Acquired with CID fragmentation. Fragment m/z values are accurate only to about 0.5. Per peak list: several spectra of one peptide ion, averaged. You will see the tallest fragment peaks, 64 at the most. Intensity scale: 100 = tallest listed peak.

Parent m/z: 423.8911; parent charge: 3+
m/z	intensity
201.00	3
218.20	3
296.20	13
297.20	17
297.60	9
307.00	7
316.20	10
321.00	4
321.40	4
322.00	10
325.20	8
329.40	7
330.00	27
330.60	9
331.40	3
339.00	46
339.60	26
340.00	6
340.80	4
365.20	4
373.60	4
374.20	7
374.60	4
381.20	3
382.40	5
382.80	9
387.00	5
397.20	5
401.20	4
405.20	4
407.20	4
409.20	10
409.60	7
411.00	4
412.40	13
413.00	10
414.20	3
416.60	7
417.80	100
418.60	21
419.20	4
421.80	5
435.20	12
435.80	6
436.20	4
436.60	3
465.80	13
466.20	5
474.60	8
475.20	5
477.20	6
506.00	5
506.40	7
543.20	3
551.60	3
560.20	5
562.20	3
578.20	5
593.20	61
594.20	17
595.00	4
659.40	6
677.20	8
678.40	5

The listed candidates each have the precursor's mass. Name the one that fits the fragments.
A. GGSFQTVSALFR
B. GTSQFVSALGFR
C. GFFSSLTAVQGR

(A)

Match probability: 0.99
Peak labels: 417.80 p-H2O³⁺ | 593.20 y(5) | 339.00 b(7)²⁺ | 594.20 y(5) 13C | 297.20 y(5)²⁺ | 465.80 b(10)-H2O²⁺ | 435.20 y(3) | 409.20 b(9)-H2O²⁺ | 322.00 y(2) | 382.80 b(8)²⁺ | 677.20 b(7) | 477.20 b(5)